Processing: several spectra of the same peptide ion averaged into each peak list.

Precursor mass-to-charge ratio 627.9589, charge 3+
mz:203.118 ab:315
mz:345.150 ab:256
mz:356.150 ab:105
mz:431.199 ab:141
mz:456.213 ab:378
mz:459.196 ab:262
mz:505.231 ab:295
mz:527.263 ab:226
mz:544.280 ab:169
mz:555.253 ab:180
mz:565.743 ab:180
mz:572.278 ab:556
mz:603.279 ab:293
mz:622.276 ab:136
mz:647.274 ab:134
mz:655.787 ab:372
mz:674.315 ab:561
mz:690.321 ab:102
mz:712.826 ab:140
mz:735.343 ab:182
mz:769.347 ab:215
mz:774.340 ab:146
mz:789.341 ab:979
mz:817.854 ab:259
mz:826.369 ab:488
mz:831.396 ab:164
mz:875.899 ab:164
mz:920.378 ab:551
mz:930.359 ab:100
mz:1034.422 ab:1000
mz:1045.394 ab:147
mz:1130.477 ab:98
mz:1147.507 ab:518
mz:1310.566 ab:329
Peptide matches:
1) MVNNIYLNMDAFHGDK: 0.99
PTMs: none
Elemental formula: C82H124N22O25S2
Monoisotopic mass: 1880.8549 Da
Share of listed intensity explained: 90%
Bond coverage: 12 of 15
Order taken from the database: H13-K16
Peaks accounted for: y4 (456.213), y5 (603.279), y6 (674.315), y7 (789.341), y8 (920.378), y9 (1034.422), y10 (1147.507), y11 (1310.566), y11++ (655.787), y13++ (769.347), y14++ (826.369), y15++ (875.899), b3 (345.150), b4 (459.196), b5 (572.278), b6 (735.343), y10-NH3 (1130.477), y10-NH3++ (565.743), y11-NH3++ (647.274), y14-NH3++ (817.854), b5-NH3 (555.253), b7-NH3 (831.396), a2 (203.118), a4 (431.199), a5 (544.280), parent-NH3+++ (622.276), internal-NNIY (505.231)

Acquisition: Organism: Zea mays. How were the ions fragmented? By CID.